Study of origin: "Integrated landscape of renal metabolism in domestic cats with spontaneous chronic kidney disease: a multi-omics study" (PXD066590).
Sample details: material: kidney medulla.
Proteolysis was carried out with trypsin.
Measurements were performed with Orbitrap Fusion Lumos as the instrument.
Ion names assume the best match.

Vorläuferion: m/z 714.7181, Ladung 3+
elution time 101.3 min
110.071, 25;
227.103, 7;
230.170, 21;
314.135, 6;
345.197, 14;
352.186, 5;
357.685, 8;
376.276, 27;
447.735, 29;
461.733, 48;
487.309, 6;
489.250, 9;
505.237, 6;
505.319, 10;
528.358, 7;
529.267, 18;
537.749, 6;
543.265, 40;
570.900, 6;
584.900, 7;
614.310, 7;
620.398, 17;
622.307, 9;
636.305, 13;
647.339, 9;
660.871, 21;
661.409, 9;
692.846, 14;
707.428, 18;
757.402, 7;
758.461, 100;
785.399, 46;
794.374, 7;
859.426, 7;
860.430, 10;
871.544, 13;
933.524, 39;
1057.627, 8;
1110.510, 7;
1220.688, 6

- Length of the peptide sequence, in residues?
  A total of 15 residues.

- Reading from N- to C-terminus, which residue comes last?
  Residue: lysine (K).

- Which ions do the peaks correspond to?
  110.07 (imm. H); 230.17 (cleaved tag); 345.20 (b1); 376.28 (y1); 461.73 (b7++); 487.31 (y2-H2O); 489.25 (b3); 505.32 (y2); 543.27 (b8++); 636.31 (b9++); 661.41 (y4); 692.85 (b10++); 757.40 (a6); 758.46 (y5); 785.40 (b6); 871.54 (y6); 1057.63 (y7); 1220.69 (y8)

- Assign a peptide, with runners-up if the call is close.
  (tmt)-N(deam)GSPQAHYWLPGVEK(tmt) [99%]